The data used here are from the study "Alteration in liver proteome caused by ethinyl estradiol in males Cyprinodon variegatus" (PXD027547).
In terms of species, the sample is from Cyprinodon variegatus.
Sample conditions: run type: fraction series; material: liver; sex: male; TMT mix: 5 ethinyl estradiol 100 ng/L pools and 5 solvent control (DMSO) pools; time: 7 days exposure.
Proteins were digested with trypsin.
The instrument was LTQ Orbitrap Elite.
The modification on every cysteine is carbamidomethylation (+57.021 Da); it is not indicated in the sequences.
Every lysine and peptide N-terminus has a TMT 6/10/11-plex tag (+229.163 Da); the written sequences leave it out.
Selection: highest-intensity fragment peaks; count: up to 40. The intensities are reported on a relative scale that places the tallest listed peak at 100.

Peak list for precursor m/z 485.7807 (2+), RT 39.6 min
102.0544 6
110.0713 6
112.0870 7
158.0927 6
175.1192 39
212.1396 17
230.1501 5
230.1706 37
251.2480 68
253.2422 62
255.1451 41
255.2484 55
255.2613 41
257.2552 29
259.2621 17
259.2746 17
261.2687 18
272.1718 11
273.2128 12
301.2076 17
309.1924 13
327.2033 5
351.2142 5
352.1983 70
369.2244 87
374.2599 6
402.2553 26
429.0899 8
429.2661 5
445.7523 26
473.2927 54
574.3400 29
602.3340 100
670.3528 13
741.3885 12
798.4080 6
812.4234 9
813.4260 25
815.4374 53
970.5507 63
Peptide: ATAEPPR
Estimated probability: 99%
Modifications: only the fixed ones
Theoretical neutral mass: 969.5446 Da
Share of listed intensity explained: 56%
Bond coverage: 6 of 6
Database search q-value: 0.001
Species: Cyprinodon variegatus
Precursor neutral mass: 969.547 Da
Termini: one end was not made by the enzyme
Labelled peaks:
* 102.0544 = imm(E)
* 112.0870 = imm(R-NH3)
* 158.0927 = y1-NH3+
* 175.1192 = y1+
* 230.1706 = intact tag
* 255.1451 = y2-NH3+
* 272.1718 = y2+
* 273.2128 = a1+
* 301.2076 = b1+
* 351.2142 = y3-H2O+
* 352.1983 = y3-NH3+
* 369.2244 = y3+
* 374.2599 = a2+
* 402.2553 = b2+
* 473.2927 = b3+
* 574.3400 = a4+
* 602.3340 = b4+
* 670.3528 = y6+
* 970.5507 = parent+